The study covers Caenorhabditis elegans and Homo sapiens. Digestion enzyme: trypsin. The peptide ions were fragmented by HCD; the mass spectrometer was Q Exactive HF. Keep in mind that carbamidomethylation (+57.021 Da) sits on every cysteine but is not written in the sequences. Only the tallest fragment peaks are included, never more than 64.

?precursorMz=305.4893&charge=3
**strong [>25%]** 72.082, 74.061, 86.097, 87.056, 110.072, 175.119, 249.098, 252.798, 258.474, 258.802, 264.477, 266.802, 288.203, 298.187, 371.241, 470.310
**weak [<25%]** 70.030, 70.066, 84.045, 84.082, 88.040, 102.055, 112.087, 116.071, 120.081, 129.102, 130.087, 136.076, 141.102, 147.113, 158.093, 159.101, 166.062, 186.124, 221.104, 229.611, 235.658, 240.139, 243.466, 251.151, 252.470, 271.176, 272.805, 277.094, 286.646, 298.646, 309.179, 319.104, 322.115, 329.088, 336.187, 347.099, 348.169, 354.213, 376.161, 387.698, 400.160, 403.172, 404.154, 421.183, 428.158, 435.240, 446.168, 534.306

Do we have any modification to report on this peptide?
Yes. Modification entry: oxidation on M5.

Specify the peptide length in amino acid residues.
It contains 7 residues.

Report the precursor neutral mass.
Evaluating 3 × (m/z − 1.00728) gives 913.446 Da.

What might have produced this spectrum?
NEHVM[+15.9949]IR - 0.99

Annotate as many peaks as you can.
72.082 is Imm-V, 84.045 is Imm-E-H2O, 86.097 is Imm-L/I, 87.056 is a(1)+, 102.055 is Imm-E, 110.072 is Imm-H, 112.087 is Imm-R-NH3, 158.093 is y(1)-NH3+, 175.119 is y(1)+, 271.176 is y(2)-NH3+, 288.203 is y(2)+, 336.187 is y(5)++, 371.241 is y(3)-CH4SO+, 435.240 is y(3)+, 470.310 is y(4)-CH4SO+, 534.306 is y(4)+